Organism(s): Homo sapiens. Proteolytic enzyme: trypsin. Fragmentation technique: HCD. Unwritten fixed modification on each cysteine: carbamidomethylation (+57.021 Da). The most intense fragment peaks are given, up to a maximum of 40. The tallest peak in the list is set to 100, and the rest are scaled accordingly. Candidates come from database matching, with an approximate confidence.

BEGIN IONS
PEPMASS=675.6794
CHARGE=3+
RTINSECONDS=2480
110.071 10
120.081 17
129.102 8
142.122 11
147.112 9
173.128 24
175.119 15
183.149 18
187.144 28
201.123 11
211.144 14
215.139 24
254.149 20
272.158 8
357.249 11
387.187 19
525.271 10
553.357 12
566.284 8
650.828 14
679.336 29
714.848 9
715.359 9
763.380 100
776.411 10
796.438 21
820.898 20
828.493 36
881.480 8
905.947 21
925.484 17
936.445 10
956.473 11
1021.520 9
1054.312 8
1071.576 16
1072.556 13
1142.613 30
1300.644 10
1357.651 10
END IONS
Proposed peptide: ITGLDPAGPMFEGADIHKR
Confidence in the match: 99%
Modifications: none
Protein match: Endothelial lipase (LIPG, Q9Y5X9)
Position in protein: 189-207
Stretches of unproven order: P9-M10, G13-A14, I16-K18
Identified fragments: {"110.07": "H immonium", "120.08": "F immonium", "175.12": "y_1", "187.14": "a_2", "215.14": "b_2", "254.15": "b_3-H2O", "272.16": "b_3", "387.19": "TGLD internal", "553.36": "y_4", "650.83": "y_11^2", "679.34": "y_12^2", "714.85": "y_13^2", "763.38": "y_14^2", "796.44": "y_7", "820.90": "y_15^2", "905.95": "y_17^2", "925.48": "y_8", "956.47": "y_18^2", "1072.56": "y_9", "1300.64": "y_11", "1357.65": "b_14"}